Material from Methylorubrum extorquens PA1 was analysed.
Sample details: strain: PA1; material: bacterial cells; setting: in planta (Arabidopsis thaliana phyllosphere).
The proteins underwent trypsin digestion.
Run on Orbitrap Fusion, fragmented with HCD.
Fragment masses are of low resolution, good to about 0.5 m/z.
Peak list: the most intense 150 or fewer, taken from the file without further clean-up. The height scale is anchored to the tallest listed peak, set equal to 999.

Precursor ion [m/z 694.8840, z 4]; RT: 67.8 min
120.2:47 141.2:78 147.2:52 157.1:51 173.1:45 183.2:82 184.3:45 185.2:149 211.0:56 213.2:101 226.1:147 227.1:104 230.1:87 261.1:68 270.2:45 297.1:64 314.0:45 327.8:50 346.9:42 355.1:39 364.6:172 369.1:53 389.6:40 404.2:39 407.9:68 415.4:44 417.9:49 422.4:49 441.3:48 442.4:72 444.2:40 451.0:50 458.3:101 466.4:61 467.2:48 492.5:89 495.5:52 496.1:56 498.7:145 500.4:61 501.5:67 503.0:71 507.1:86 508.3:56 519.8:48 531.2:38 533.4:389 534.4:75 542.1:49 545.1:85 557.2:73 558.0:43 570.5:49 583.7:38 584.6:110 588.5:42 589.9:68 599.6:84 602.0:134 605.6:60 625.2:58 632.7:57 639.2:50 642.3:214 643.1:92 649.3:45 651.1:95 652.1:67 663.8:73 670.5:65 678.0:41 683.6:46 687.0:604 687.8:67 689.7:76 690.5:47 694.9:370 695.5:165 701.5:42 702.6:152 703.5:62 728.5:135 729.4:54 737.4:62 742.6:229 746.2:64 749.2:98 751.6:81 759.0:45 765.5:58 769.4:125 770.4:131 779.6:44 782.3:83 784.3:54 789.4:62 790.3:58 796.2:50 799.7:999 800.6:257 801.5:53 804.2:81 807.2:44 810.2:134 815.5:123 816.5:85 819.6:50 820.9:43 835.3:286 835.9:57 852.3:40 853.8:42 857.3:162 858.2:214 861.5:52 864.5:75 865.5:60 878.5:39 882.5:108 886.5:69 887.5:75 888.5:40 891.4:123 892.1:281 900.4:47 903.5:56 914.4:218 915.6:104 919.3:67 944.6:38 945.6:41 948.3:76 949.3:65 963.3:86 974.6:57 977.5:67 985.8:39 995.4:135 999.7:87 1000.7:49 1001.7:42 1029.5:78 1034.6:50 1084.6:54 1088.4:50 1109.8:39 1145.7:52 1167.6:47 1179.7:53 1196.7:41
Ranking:
1. LVADTGPDLILAPQAVGGHVDHVQVVR, 0.99
Mods: none
Calculated monoisotopic mass: 2775.5032 Da
Precursor error: +1.3 ppm
Matched intensity: 27%
Cleavages seen: 12 of 26
Measured neutral mass: 2775.507 Da
Order not shown by the fragments: L1-V2, A3-T5, P7-D8, L11-A12, P13-Q14, A15-V16, G18-V20, H22-R27
Ions assigned:
185.2 a2
213.2 b2
458.3 y13 3+
500.4 b5
533.4 y15 3+
557.2 b6
602.0 y11 2+
687.0 y13 2+
737.4 y6
769.4 b8
799.7 y15 2+
835.3 y16 2+ or b25 3+
882.5 b9
891.4 y17 2+
963.3 b20 2+
995.4 b10
1145.7 y10
1179.7 b12